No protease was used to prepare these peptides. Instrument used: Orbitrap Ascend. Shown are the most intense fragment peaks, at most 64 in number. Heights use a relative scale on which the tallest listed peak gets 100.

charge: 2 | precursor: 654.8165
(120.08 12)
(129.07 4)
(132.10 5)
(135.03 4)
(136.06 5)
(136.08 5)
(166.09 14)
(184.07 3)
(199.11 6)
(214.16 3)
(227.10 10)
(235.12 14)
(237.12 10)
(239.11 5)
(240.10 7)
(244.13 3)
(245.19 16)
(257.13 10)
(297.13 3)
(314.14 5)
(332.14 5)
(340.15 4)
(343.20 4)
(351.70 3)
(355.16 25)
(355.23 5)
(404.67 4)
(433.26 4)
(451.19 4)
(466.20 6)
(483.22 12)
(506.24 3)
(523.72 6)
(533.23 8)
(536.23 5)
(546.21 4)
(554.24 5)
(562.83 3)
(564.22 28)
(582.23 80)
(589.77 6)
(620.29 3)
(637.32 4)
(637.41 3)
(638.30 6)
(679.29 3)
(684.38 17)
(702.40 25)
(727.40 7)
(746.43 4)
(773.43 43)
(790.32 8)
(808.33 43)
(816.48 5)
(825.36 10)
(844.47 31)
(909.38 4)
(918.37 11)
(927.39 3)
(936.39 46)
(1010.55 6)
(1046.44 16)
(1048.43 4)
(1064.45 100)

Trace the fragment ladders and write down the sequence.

With m/z 654.8165 and charge 2+, the precursor has a neutral mass of 1307.618 Da.

y series (read from the C-terminus; start 19.018, water plus a proton):
y1 132.10: +113.08 = L/I
y2 245.19: +113.09 = L/I
y(n) 727.40: +482.21 = residues left unassigned
Final y -> MH+: 581.23 = residues left unassigned

b ions: N-terminus first, starting mass one proton (1.007):
b2 235.12: +234.11 = possibly A + Y, or F + S, or H + P
b4 451.19: +216.07 = possibly D + T, or E + S
b5 582.23: +131.04 = M
b6 679.29: +97.06 = P
b7 808.33: +129.04 = E
b8 936.39: +128.06 = Q
b9 1064.45: +128.06 = Q
The last b ion falls 226.17 short of MH+ minus water, which corresponds to a mass that would fit L/I + L/I

From these steps alone: <234.11><216.07>MPEQQLL. Each L may be isoleucine.

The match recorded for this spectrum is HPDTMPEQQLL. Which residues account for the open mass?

HP accounts for the 234.11 gap (calc. 234.112).
DT accounts for the 216.07 gap (calc. 216.075).
The whole peptide comes to 1307.618 Da, against 1307.618 measured.

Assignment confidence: firm
Labelled peaks: 1064.45: b9, 582.23: b5, 936.39: b8, 808.33: b7, 564.22: b5-H2O, 355.16: internal PEQ, 1046.44: b9-H2O, 245.19: y2, 235.12: b2, 483.22: internal PEQQ, 918.37: b8-H2O, 227.10: internal PE, 257.13: internal QQ, 790.32: b7-H2O, 727.40: y6, 523.72: b9-H2O²⁺, 199.11: internal PE-CO, 554.24: a5, 314.14: internal PDT, 332.14: b3-H2O, 132.10: y1, 355.23: y3-H2O, 404.67: b7²⁺, 340.15: b6²⁺, 451.19: b4, 679.29: b6